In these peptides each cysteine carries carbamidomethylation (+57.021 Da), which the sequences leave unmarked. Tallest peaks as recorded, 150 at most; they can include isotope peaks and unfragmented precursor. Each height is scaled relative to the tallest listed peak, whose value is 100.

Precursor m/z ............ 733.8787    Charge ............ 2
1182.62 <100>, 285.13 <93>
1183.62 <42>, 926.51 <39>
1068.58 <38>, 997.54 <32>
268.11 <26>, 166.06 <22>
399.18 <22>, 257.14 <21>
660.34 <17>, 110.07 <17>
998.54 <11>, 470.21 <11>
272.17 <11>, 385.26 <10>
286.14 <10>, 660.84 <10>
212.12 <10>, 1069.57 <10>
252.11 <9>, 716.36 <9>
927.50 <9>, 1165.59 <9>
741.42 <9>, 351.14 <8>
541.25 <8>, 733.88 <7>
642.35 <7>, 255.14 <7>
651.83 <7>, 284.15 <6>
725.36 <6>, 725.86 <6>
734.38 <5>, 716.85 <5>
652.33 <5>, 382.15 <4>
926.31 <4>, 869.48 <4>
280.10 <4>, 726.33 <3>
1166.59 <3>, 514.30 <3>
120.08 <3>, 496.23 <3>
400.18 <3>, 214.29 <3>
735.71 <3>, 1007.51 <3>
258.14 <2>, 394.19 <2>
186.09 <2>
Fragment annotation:
  110.07 immonium H
  120.08 immonium F
  186.09 int NA
  252.11 int HN
  255.14 y2-NH3
  257.14 a2
  272.17 y2
  285.13 b2
  286.14 b2 iso1
  382.15 b3-NH3
  385.26 y3
  399.18 b3
  400.18 b3 iso1
  470.21 b4
  514.30 y4
  541.25 b5
  642.35 y5
  651.83 y12-NH3^2
  652.33 y12-NH3^2 iso1
  660.34 y12^2
  660.84 y12^2 iso1
  725.36 precursor-NH3^2
  725.86 precursor-NH3^2 iso1
  726.33 b7
  733.88 precursor^2
  734.38 precursor^2 iso1
  741.42 y6
  869.48 y7
  926.51 y8
  997.54 y9
  998.54 y9 iso1
  1068.58 y10
  1165.59 y11-NH3
  1166.59 y11-NH3 iso1
  1182.62 y11
  1183.62 y11 iso1
Likeliest peptide: FHNAAGQVQELPR
Assignment confidence: 0.99
Chemical formula: C64H99N21O19; Calculated monoisotopic mass: 1465.7426 Da; Mass error: +0.2 ppm; Backbone bonds with an ion: 11 of 12; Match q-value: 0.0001; Precursor neutral mass: 1465.743 Da; Residues the ladder does not order: P12-R13

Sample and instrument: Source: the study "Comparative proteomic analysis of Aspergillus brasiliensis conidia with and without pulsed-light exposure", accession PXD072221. Source organism: Aspergillus brasiliensis CBS 101740. Enzyme: trypsin. Spectrometer: Q Exactive HF.